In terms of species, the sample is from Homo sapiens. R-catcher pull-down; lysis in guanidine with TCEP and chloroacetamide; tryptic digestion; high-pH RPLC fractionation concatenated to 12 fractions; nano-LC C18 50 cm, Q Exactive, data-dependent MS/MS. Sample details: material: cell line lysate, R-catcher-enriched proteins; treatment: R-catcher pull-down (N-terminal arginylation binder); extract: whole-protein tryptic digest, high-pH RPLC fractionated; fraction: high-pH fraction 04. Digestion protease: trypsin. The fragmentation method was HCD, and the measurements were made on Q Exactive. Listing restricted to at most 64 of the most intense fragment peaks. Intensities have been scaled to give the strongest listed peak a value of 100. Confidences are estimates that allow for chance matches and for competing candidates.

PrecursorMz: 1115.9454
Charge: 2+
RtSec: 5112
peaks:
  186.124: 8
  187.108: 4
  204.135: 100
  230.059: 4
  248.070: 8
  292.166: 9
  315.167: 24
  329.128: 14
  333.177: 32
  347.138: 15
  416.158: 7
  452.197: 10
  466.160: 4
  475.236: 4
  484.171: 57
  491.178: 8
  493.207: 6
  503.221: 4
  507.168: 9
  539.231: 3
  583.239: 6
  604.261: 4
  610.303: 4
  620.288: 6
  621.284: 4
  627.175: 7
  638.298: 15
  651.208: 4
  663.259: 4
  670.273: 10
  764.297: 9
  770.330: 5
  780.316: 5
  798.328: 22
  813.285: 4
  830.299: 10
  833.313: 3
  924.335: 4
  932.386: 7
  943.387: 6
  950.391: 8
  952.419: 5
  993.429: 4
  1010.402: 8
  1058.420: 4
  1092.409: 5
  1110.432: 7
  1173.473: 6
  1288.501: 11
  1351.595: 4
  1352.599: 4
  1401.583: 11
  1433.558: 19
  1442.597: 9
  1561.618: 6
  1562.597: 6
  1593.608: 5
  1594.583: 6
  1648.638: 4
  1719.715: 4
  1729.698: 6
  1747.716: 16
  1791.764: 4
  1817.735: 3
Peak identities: 204.14: y2 +GK, 333.18: y3 +E, 484.17: y4 +C[+47.9847], 583.24: y5 +V, 670.27: y6 +S, 830.30: y7 +C[+57.0215], 943.39: y8 +L, 1058.42: y9 +D, 1433.56: y12 +PDY, 292.17: b2 +YK, 452.20: b3 +C[+57.0215], 539.23: b4 +S, 638.30: b5 +V, 798.33: b6 +C[+57.0215], 1010.40: b8 +PD, 1173.47: b9 +Y, 1288.50: b10 +D, 1401.58: b11 +L, 1561.62: b12 +C[+57.0215], 1648.64: b13 +S, 1747.72: b14 +V, 186.12: y2-H2O, 187.11: y2-NH3, 315.17: y3-H2O, 466.16: y4-H2O, 620.29: b5-H2O, 780.32: b6-H2O, 1729.70: b14-H2O, 610.30: a5, 770.33: a6, 1719.72: a14, 230.06: int. C[+57.0215]S-H2O, 248.07: int. C[+57.0215]S, 329.13: int. C[+57.0215]SV-H2O, 347.14: int. C[+57.0215]SV, 475.24: int. KC[+57.0215]SV, 491.18: int. PDYD, 507.17: int. C[+57.0215]SVC[+57.0215], 604.26: int. PDYDL, 764.30: int. PDYDLC[+57.0215]
Peptide: YKC[+57.0215]SVC[+57.0215]PDYDLC[+57.0215]SVC[+47.9847]EGK - 0.90
Cleavages seen: 14 of 17 | From protein: Sequestosome-1 (SQSTM1, Q13501) | Organism: Homo sapiens | Neutral mass: 2229.876 Da | Stretches of unproven order: Y1-K2, P7-D8, G17-K18